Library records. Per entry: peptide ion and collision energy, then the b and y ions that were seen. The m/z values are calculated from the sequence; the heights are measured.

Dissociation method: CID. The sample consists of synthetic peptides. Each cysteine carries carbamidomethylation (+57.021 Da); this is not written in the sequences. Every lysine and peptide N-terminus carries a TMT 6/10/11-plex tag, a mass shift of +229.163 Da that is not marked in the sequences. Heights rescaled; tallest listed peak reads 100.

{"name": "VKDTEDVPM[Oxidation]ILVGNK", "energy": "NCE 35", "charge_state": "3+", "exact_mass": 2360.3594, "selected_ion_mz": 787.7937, "peaks": [[245.663, 5, "y2++"], [376.276, 10, "y1"], [401.265, 21, "b3++"], [451.789, 2, "b4++"], [490.319, 17, "y2"], [516.310, 5, "b5++"], [547.340, 100, "y3"], [558.836, 32, "y8++"], [573.824, 94, "b6++"], [608.370, 2, "y9++"], [623.358, 48, "b7++"], [646.409, 65, "y4"], [671.885, 14, "b8++"], [745.402, 25, "b9++"], [759.493, 36, "y5"], [801.944, 52, "b10++"], [858.486, 78, "b11++"], [872.577, 14, "y6"], [908.021, 62, "b12++"], [936.531, 14, "b13++"], [993.553, 6, "b14++"], [1019.612, 3, "y7"], [1031.614, 3, "b5"], [1116.665, 22, "y8"], [1146.641, 14, "b6"], [1215.733, 13, "y9"], [1245.709, 59, "b7"], [1560.850, 3, "y12"]]}

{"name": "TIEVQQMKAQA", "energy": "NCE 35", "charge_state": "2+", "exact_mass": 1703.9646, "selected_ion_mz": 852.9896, "peaks": [[331.218, 34, "b1"], [444.302, 28, "b2"], [573.345, 100, "b3"], [646.409, 41, "y4"], [672.413, 45, "b4"], [687.884, 7, "y10++"], [708.918, 28, "b8++"], [777.449, 28, "y5"], [800.472, 62, "b5"], [905.508, 28, "y6"], [928.530, 28, "b6"], [1033.566, 28, "y7"], [1059.571, 21, "b7"], [1132.635, 34, "y8"], [1261.677, 21, "y9"], [1374.761, 14, "y10"]]}

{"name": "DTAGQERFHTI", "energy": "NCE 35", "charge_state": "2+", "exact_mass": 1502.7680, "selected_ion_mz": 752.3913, "peaks": [[345.197, 52, "b1"], [370.208, 4, "y3"], [446.245, 15, "b2"], [494.256, 29, "b7++"], [517.277, 17, "y4"], [567.791, 8, "b8++"], [574.303, 8, "b4"], [580.296, 2, "y10++"], [636.320, 100, "b9++"], [673.378, 53, "y5"], [686.844, 50, "b10++"], [702.362, 22, "b5"], [802.421, 8, "y6"], [831.405, 38, "b6"], [930.479, 5, "y7"], [987.501, 38, "y8"], [1058.538, 20, "y9"], [1134.574, 7, "b8"], [1159.585, 68, "y10"], [1271.633, 3, "b9"]]}

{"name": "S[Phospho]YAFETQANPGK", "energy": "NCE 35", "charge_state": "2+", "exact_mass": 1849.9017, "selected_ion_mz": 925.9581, "peaks": [[376.276, 15, "y1"], [397.169, 9, "b1"], [433.297, 5, "y2"], [530.350, 100, "y3"], [560.232, 2, "b2"], [631.269, 14, "b3"], [644.393, 34, "y4"], [646.346, 1, "y10++"], [715.430, 28, "y5"], [778.337, 18, "b4"], [843.489, 12, "y6"], [907.380, 30, "b5"], [944.536, 34, "y7"], [1008.428, 2, "b6"], [1073.579, 18, "y8"], [1136.486, 4, "b7"], [1207.523, 15, "b8"], [1220.647, 25, "y9"], [1291.684, 14, "y10"], [1321.566, 43, "b9"], [1418.619, 1, "b10"], [1454.748, 15, "y11"], [1475.641, 3, "b11"]]}

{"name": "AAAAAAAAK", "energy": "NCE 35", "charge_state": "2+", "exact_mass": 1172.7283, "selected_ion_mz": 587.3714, "peaks": [[301.207, 35, "b1"], [330.716, 5, "y5++"], [366.234, 2, "y6++"], [372.244, 40, "b2"], [376.276, 68, "y1"], [401.753, 4, "y7++"], [437.271, 3, "y8++"], [443.282, 61, "b3"], [447.313, 53, "y2"], [514.319, 100, "b4"], [518.350, 55, "y3"], [656.393, 48, "b6"], [660.424, 58, "y5"], [727.430, 44, "b7"], [731.461, 54, "y6"], [798.467, 27, "b8"], [802.498, 62, "y7"], [873.536, 38, "y8"]]}

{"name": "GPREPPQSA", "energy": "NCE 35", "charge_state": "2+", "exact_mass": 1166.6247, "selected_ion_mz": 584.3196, "peaks": [[177.087, 4, "y2"], [287.192, 7, "b1"], [305.146, 4, "y3"], [335.198, 2, "b4++"], [384.244, 10, "b2"], [392.701, 3, "y7++"], [402.198, 7, "y4"], [432.250, 6, "b6++"], [441.227, 5, "y8++"], [496.280, 75, "b7++"], [499.251, 100, "y5"], [539.796, 77, "b8++"], [540.346, 69, "b3"], [628.294, 2, "y6"], [669.388, 50, "b4"], [766.441, 5, "b5"], [784.395, 3, "y7"], [863.494, 2, "b6"], [881.448, 9, "y8"], [991.552, 5, "b7"]]}